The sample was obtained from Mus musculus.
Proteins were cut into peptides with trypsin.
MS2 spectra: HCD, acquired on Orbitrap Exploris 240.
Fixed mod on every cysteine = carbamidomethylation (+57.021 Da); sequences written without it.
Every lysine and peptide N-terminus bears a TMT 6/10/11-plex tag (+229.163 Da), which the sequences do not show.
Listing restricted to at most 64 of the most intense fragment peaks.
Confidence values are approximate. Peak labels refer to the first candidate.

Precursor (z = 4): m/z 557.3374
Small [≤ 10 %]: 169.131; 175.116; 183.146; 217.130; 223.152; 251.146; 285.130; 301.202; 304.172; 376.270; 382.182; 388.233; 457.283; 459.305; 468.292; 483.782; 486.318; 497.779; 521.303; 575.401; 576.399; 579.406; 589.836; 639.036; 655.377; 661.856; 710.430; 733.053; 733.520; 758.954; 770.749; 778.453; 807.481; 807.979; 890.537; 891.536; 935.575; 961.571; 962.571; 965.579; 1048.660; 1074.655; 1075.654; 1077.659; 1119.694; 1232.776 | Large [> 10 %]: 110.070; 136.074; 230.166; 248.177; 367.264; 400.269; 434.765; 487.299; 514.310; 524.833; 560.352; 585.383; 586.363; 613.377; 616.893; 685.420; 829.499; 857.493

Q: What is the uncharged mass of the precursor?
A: Neutral mass: 2225.320 Da; formula: (m/z − 1.00728) × 4.

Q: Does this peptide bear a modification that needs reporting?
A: No reportable modification.

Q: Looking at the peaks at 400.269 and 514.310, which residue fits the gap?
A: Delta = 114.041; match: asparagine (N) (residue mass 114.043).

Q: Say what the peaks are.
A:
mz,ion
376.270,y1 +K
733.520,y2 +K
367.264,y2(2+)
935.575,y4 +SD
468.292,y4(2+)
1048.660,y5 +L
524.833,y5(2+)
1119.694,y6 +A
560.352,y6(2+)
1232.776,y7 +L
616.893,y7(2+)
685.420,y8(2+) +H
457.283,y8(3+)
758.954,y9(2+) +F
807.481,y10(2+) +P
301.202,b1 +A
400.269,b2 +V
514.310,b3 +N
613.377,b4 +V
710.430,b5 +P
857.493,b6 +F
497.779,b7(2+) +H
589.836,b9(2+) +LA
486.318,a3
585.383,a4
829.499,a6
223.152,internal-HL-28
251.146,internal-HL
285.130,internal-FH
382.182,internal-PFH
110.070,Imm-H
230.166,intact tag
807.979,y10(2+) 13C

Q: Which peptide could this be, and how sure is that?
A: AVNVPFHLALSDKK
Probability: 99%

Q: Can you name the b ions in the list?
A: b1, b2, b3, b4, b5, b6, b7 and b9.

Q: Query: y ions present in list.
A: y1, y2, y4, y5, y6, y7, y8, y9 and y10.